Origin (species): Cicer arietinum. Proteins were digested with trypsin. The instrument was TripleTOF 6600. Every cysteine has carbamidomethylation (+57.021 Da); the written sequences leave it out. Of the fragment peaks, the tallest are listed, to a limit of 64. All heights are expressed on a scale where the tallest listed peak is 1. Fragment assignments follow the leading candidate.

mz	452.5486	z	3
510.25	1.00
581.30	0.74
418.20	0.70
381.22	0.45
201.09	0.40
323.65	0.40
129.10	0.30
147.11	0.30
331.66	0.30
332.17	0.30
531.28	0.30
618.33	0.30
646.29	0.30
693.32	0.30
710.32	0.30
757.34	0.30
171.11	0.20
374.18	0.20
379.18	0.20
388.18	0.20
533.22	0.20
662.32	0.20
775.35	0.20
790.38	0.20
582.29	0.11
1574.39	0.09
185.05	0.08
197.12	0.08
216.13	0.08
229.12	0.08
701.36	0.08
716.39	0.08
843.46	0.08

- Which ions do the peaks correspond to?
  - 129.10: y1-18
- 147.11: y1
- 201.09: b4-17^2+
- 323.65: b6^2+
- 379.18: b7-18^2+
- 381.22: y3
- 388.18: b7^2+
- 418.20: b4
- 510.25: y4
- 531.28: b5
- 581.30: y5
- 646.29: b6
- 693.32: y6-17
- 710.32: y6
- 757.34: b7-18
- 775.35: b7

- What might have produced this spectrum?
  SKSDLDEAEFSK
Estimated probability: 99%

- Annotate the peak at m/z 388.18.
  What appears at m/z 388.18 is b7^2+, namely the first 7 residues (SKSDLDE), charge 2+.